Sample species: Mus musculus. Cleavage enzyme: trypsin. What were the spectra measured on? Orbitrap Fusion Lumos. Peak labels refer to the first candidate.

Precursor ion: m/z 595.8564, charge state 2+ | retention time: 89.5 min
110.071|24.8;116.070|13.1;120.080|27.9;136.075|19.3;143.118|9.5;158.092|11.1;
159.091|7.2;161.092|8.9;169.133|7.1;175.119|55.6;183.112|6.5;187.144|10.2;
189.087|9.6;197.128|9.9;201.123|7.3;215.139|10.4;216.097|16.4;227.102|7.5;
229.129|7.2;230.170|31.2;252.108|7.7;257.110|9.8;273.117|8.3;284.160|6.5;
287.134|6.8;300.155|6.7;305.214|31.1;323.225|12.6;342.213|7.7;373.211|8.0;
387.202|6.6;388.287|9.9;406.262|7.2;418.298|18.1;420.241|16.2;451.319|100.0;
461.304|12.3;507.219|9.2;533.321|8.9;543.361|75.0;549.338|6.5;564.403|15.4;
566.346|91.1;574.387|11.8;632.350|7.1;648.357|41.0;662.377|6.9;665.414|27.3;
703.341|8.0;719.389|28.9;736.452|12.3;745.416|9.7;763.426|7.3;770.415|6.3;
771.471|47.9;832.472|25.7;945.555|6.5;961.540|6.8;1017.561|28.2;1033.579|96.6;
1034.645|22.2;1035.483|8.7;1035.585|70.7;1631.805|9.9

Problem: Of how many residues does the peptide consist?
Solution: Length: 8 residues.

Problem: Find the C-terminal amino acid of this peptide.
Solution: R = arginine.

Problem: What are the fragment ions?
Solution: 175.12 -> y1; 543.36 -> y5; 771.47 -> y7; 420.24 -> b1; 533.32 -> b2; 648.36 -> b3; 719.39 -> b4; 832.47 -> b5; 945.56 -> b6; 158.09 -> y1-NH3; 229.13 -> y2-NH3; 342.21 -> y3-NH3; 300.16 -> internal-IDA; 305.21 -> intact tag

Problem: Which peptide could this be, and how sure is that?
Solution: (tmtpro)-DIDALLAR 0.99

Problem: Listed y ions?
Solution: y1, y5 and y7.

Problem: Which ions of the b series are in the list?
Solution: b1, b2, b3, b4, b5 and b6.